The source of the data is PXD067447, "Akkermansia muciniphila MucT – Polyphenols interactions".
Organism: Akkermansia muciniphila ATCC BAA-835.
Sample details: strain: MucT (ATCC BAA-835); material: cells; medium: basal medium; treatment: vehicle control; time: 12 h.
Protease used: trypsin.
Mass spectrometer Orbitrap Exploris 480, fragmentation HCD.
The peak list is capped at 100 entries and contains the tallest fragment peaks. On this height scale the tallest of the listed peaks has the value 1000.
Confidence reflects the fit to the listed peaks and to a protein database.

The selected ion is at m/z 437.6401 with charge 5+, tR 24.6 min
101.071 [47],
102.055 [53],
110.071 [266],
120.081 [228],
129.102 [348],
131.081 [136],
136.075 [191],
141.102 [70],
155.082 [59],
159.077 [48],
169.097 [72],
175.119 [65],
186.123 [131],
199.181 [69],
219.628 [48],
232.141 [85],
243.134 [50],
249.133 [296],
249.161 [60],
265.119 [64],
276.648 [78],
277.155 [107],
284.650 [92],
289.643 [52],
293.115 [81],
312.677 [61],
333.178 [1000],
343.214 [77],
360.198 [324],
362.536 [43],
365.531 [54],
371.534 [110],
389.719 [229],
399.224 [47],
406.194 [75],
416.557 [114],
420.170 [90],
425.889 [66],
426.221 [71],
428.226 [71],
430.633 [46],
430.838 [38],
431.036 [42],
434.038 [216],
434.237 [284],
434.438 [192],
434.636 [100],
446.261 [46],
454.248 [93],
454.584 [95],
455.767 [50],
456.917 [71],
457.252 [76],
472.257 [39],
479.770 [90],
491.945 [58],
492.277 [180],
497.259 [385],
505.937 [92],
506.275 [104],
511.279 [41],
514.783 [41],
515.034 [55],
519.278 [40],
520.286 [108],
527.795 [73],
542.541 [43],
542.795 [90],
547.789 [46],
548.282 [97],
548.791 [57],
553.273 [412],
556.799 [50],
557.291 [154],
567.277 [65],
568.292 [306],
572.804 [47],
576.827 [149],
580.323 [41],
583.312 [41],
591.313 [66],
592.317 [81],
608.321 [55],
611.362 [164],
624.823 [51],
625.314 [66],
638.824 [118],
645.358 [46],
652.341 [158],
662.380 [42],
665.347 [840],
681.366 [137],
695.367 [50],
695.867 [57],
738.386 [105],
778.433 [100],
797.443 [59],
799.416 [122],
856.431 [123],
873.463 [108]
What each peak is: {"175.119": "y1 +R", "232.141": "y2 +G", "360.198": "y3 +Q", "497.259": "y4 +H", "249.133": "y4++", "568.292": "y5 +A", "284.650": "y5++", "665.347": "y6 +P", "333.178": "y6++", "778.433": "y7 +L", "389.719": "y7++", "446.261": "y8++ +L", "527.795": "y9++ +Y", "592.317": "y10++ +E", "456.917": "y12+++ +GK", "505.937": "y13+++ +F", "873.463": "b8", "519.278": "y9-NH3++", "583.312": "y10-H2O++", "219.628": "b4-NH3++", "553.273": "b5-NH3", "276.648": "b5-H2O++", "652.341": "b6-NH3", "799.416": "b7-NH3", "856.431": "b8-NH3", "428.226": "b8-H2O++", "492.277": "b9-H2O++", "556.799": "b10-H2O++", "557.291": "b10-NH3++", "638.824": "b11-NH3++", "695.367": "b12-NH3++", "101.071": "a1", "434.038": "parent-H2O^5", "434.237": "parent-NH3^5", "141.102": "PA-CO internal", "169.097": "PA internal", "186.123": "GK internal", "249.161": "YL-CO internal", "265.119": "EY-CO internal", "277.155": "YL internal", "293.115": "EY internal", "406.194": "EYL internal", "102.055": "immonium E", "110.071": "immonium H", "120.081": "immonium F", "136.075": "immonium Y", "434.438": "parent-NH3^5 isotope", "434.636": "parent-NH3^5 2nd isotope", "457.252": "y12+++ isotope", "506.275": "y13+++ isotope", "695.867": "b12-NH3++ isotope"}
Sequences that fit: {"QAVRDVFGKEYLLPAHQGR": 0.99}
PTMs: none; Calculated mass: 2183.1600 Da; Precursor mass error: +1.9 ppm; Backbone bonds with an ion: 13 of 18; Source protein: Tryptophanase (Amuc_1995, B2UP35); Location: 96-114; Species: Akkermansia muciniphila; Order taken from the database: Q1-V6